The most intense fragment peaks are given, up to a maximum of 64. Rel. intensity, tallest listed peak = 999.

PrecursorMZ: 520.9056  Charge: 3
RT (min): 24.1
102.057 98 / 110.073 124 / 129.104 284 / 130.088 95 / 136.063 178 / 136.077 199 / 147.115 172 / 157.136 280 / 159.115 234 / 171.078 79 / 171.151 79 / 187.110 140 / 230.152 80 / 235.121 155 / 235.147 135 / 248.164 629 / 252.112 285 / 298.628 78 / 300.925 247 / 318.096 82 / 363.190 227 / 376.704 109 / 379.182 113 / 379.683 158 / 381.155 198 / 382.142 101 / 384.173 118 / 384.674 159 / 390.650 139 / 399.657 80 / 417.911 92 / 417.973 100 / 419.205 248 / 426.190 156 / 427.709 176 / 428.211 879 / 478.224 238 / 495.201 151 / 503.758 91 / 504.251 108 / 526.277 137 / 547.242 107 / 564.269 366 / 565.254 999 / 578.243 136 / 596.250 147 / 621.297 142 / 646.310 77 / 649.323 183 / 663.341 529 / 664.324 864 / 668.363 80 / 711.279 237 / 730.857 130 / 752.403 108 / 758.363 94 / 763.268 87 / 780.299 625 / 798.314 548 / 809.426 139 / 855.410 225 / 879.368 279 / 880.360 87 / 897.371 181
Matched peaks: y(1) +K at 147.115, y(2) +T at 248.164, y(3) +D at 363.190, y(4) +N[+0.9840] at 478.224, y(5) +S at 565.254, y(6) +V at 664.324, b(2) +NH at 252.112, b(3) +E at 381.155, b(4) +N at 495.201, b(5) +T at 596.250, b(5) 2+ at 298.628, b(6) +D at 711.279, b(7) +S at 798.314, b(7) 2+ at 399.657, y(1)-H2O at 129.104, y(1)-NH3 at 130.088, y(2)-H2O at 230.152, y(5)-H2O at 547.242, y(6)-H2O at 646.310, b(5)-H2O at 578.243, b(7)-H2O at 780.299, b(7)-H2O 2+ at 390.650, b(8)-H2O at 879.368, b(8)-NH3 at 880.360, internal-SV-CO at 159.115, internal-SV at 187.110, internal-SN[+0.9840]D at 318.096, imm E at 102.057, imm H at 110.073
First choice: NHENTDSVVSN[+0.9840]DTK
Posterior probability: 0.98
Modified residues: deamidation on N11
Formula: C61H97N19O29
Theoretical neutral mass: 1559.6700 Da
Error: +16.0 ppm
Organism: Leuconostoc gelidum
Observed mass: 1559.695 Da
Order taken from the database: N1-H2

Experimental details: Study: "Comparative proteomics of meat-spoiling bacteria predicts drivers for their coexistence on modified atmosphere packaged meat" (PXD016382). Sample details: material: bacterial cells; medium: meat simulation medium; time: exponential growth phase. Proteolysis: trypsin. Fragmentation was carried out by HCD, with Q Exactive HF-X as the instrument.